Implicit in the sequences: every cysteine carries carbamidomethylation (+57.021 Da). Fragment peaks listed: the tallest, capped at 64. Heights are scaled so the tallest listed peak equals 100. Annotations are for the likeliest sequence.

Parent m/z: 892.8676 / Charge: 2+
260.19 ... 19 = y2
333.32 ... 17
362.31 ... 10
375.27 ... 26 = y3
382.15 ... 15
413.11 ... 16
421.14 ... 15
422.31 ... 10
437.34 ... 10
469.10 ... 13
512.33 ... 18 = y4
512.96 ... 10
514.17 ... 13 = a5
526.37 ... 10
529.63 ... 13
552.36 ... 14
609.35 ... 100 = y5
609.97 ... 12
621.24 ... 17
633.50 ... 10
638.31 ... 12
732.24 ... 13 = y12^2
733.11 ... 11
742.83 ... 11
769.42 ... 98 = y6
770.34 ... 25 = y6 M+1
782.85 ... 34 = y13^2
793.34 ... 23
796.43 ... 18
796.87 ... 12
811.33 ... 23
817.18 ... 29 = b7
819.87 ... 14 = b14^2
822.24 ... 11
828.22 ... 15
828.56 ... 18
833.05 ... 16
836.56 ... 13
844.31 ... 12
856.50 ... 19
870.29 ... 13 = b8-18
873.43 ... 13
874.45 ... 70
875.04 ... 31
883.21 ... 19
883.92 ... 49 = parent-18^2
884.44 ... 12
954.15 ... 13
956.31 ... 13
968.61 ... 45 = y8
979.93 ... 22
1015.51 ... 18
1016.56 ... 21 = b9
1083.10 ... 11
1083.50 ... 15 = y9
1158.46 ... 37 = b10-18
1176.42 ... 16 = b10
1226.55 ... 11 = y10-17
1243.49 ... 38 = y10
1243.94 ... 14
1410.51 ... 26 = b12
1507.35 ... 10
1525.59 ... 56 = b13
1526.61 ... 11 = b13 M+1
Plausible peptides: {"YGTGYCDAQCPHDLK": "very high"}
Modifications: only the fixed ones
Precursor error: -4.9 ppm
Intensity explained: 53%
Residues whose order the peaks leave open: Y1-G2, G4-Y5, A8-Q9

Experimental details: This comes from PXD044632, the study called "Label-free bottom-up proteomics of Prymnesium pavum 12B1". Sample origin: Prymnesium parvum. Recorded for this sample: strain: 12B1; material: lyophilized cell pellet; extract: tryptic peptides (urea/SDS lysate). Digested with trypsin. Acquired on Orbitrap Fusion with CID. Fragments were measured at unit resolution, so match them within 0.5 m/z.